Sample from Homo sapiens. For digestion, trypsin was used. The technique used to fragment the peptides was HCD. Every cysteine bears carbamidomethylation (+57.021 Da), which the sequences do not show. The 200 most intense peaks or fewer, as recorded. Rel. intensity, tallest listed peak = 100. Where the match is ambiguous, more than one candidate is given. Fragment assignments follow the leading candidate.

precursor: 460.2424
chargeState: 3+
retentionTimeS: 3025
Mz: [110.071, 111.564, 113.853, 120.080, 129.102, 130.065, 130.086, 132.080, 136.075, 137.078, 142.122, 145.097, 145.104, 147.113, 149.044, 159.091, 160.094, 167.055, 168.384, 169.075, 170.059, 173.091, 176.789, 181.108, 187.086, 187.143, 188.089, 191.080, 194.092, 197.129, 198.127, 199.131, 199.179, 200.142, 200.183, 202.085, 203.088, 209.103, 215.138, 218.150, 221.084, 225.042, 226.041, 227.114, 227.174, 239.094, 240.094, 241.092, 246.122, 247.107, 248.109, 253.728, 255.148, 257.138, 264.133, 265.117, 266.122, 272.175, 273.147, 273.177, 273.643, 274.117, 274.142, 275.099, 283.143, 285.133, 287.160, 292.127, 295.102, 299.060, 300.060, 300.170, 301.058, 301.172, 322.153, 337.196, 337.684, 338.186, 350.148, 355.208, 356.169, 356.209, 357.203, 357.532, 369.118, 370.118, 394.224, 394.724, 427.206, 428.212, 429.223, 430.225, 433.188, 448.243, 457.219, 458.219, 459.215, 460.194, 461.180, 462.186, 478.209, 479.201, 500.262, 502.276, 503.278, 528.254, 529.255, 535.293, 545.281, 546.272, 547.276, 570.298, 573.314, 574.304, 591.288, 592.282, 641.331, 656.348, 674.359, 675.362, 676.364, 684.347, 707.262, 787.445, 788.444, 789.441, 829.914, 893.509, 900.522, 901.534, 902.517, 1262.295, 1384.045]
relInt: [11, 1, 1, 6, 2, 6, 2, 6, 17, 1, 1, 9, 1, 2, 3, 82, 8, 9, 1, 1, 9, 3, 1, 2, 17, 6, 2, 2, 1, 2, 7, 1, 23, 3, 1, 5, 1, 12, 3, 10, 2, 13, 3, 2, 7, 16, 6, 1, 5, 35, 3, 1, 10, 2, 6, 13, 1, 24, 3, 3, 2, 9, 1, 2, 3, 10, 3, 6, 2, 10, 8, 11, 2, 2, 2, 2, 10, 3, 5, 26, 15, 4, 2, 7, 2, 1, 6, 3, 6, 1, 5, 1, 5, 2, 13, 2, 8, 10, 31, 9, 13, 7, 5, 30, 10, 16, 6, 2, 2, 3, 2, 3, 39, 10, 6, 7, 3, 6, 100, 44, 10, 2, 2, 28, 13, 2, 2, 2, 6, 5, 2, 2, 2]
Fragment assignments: y1 +K (147.11) | y2 +A (218.15) | y3 +H (355.21) | y4 +F (502.28) | y5 +A (573.31) | y5^2 (287.16) | y6 +T (674.36) | y6^2 (337.68) | y7 +I (787.45) | y7^2 (394.22) | y8 +L (900.52) | b2 +QY (292.13) | b3 +W (478.21) | b4 +L (591.29) | y1-H2O (129.10) | y1-NH3 (130.09) | y3-H2O (337.20) | y6-H2O (656.35) | y9-NH3^2 (535.29) | b2-H2O (274.12) | b2-NH3 (275.10) | a2 (264.13) | int TA-CO (145.10) | int TA (173.09) | int HA-CO (181.11) | int IT-CO (187.14) | int IT-H2O (197.13) | int LI-CO (199.18) | int HA (209.10) | int IT (215.14) | int LI (227.17) | int FH-CO (257.14) | int WL-CO (272.18) | int FH (285.13) | int WL (300.17) | int YW-CO (322.15) | int YW (350.15) | int AFH (356.17) | int AFHA (427.21) | int TAFH (457.22) | imm H (110.07) | imm F (120.08) | imm Y (136.08) | imm W (159.09) | imm Y 13C (137.08) | imm W 13C (160.09) | int LI-CO 13C (200.18) | int WL-CO 13C (273.18) | int WL 13C (301.17) | y6^2 13C (338.19) | y3 13C (356.21) | y7^2 13C (394.72) | int AFHA 13C (428.21) | int TAFH 13C (458.22) | y4 13C (503.28) | y6 13C (675.36) | y6 13C2 (676.36) | y7 13C (788.44) | y7 13C2 (789.44)
Potential peptides:
1. QYWLITAFHAK as its M+1 isotope	0.75
2. Q(+0.98)YWLITAFHAK	0.15
The 1 Da shift has two readings: isotope or deamidation.
Measured neutral mass: 1377.705 Da (M+1 peak)